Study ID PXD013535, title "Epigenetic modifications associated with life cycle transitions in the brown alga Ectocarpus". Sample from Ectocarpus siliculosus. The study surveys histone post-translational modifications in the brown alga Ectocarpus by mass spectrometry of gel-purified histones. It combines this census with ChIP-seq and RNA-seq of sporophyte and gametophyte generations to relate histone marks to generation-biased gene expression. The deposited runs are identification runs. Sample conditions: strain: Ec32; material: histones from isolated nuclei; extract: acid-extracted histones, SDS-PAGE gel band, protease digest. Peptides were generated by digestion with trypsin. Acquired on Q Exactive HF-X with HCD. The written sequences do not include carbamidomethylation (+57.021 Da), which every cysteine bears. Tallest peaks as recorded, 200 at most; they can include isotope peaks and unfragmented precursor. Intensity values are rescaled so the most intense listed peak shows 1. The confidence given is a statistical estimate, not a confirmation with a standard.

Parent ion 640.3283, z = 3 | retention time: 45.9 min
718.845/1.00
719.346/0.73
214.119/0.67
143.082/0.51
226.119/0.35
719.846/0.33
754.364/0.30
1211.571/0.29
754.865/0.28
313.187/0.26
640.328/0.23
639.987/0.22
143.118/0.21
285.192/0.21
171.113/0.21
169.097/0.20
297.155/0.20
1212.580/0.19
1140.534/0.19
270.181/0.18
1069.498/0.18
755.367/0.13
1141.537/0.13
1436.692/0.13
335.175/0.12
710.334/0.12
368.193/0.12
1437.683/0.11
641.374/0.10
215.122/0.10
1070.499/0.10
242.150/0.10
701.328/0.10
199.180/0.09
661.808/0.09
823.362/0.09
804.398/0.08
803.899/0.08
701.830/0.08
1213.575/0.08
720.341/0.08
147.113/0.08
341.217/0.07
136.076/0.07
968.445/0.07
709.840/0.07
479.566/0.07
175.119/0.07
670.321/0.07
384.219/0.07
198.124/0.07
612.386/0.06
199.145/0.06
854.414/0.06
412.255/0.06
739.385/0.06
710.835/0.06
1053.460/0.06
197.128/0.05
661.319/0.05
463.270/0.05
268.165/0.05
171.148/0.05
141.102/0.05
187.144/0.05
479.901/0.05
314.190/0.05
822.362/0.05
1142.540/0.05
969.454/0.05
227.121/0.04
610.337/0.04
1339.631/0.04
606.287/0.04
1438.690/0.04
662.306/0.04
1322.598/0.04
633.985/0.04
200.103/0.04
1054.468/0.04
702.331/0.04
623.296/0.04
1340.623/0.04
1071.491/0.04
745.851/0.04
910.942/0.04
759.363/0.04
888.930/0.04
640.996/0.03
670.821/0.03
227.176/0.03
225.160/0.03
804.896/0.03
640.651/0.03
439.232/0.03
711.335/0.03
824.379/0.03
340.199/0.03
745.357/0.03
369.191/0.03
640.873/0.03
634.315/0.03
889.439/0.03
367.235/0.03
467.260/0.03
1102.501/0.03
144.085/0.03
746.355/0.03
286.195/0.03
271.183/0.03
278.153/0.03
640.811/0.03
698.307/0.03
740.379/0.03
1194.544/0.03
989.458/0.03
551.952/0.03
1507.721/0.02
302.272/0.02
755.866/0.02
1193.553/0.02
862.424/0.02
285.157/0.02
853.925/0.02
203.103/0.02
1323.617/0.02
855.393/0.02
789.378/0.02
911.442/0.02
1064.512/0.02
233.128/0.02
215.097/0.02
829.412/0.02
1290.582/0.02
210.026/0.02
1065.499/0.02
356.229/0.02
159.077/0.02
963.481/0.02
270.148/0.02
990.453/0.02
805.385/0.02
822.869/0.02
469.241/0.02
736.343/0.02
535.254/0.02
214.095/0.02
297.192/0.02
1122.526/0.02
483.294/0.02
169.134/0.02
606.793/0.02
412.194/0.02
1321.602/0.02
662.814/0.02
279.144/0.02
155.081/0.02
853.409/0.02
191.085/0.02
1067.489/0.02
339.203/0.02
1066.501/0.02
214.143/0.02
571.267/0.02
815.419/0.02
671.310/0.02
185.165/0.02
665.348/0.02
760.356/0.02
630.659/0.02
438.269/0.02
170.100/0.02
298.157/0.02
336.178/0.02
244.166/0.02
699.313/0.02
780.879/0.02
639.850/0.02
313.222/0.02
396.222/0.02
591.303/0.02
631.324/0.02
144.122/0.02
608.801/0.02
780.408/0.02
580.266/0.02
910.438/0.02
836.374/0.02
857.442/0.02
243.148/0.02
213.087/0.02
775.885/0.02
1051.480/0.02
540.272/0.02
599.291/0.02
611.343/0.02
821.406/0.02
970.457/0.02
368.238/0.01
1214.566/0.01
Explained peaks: {"141.102": "internal AP-CO", "143.082": "b2", "143.118": "internal AV-CO", "144.085": "b2 13C", "144.122": "internal AV-CO 13C", "147.113": "y1", "169.097": "internal AP", "170.100": "internal AP 13C", "171.113": "internal AV", "171.148": "internal VV-CO", "198.124": "internal PQ-CO", "199.145": "internal VV", "200.103": "internal QA", "214.119": "b3", "215.122": "b3 13C", "226.119": "internal PQ", "227.121": "internal PQ 13C", "242.150": "internal AAV", "268.165": "internal VAP", "270.181": "internal AVV", "271.183": "internal AVV 13C", "278.153": "y2", "285.192": "a4", "286.195": "a4 13C", "297.155": "internal APQ", "298.157": "internal APQ 13C", "313.187": "b4", "314.190": "b4 13C", "335.175": "y3", "336.178": "y3 13C", "341.217": "internal AAVV", "367.235": "internal VVAP", "368.193": "internal APQA", "368.238": "internal VVAP 13C", "396.222": "internal VAPQ", "412.255": "b5", "463.270": "y4", "469.241": "internal PQAAT", "483.294": "b6", "535.254": "y9 2+", "606.287": "y11 2+", "606.793": "y11 2+ 13C", "610.337": "y5", "611.343": "y5 13C", "640.328": "p 3+", "661.319": "y12-H2O 2+", "661.808": "y12-NH3 2+", "662.306": "y12-NH3 2+ 13C", "662.814": "y12-NH3 2+ 13C2", "670.321": "y12 2+", "670.821": "y12 2+ 13C", "709.840": "y13-H2O 2+", "710.334": "y13-NH3 2+", "710.835": "y13-NH3 2+ 13C", "711.335": "y13-NH3 2+ 13C2", "718.845": "y13 2+", "719.346": "y13 2+ 13C", "719.846": "y13 2+ 13C2", "739.385": "y6", "745.357": "y14-H2O 2+", "745.851": "y14-NH3 2+", "746.355": "y14-NH3 2+ 13C", "754.364": "y14 2+", "754.865": "y14 2+ 13C", "755.367": "y14 2+ 13C2", "755.866": "y14 2+ 13C3", "803.899": "y15 2+", "804.398": "y15 2+ 13C", "804.896": "y15 2+ 13C2", "854.414": "y7", "968.445": "y8", "969.454": "y8 13C", "970.457": "y8 13C2", "1051.480": "y9-H2O", "1069.498": "y9", "1070.499": "y9 13C", "1122.526": "y10-H2O", "1140.534": "y10", "1141.537": "y10 13C", "1142.540": "y10 13C2", "1193.553": "y11-H2O", "1194.544": "y11-NH3", "1211.571": "y11", "1212.580": "y11 13C", "1213.575": "y11 13C2", "1322.598": "y12-NH3", "1339.631": "y12", "1340.623": "y12 13C", "1436.692": "y13", "1437.683": "y13 13C", "1438.690": "y13 13C2", "1507.721": "y14"}
Possible peptides:
  AAAVVAPQAATNDEFKGMK 0.99
Modified residues: none; Elemental formula: C83H135N23O27S; Mass error: +0.6 ppm; Matched intensity: 75%; Cleavages seen: 17 of 18; Source protein: Uncharacterized protein (Esi_0006_0221, D8LQP1); Organism: Ectocarpus siliculosus; Precursor neutral mass: 1917.963 Da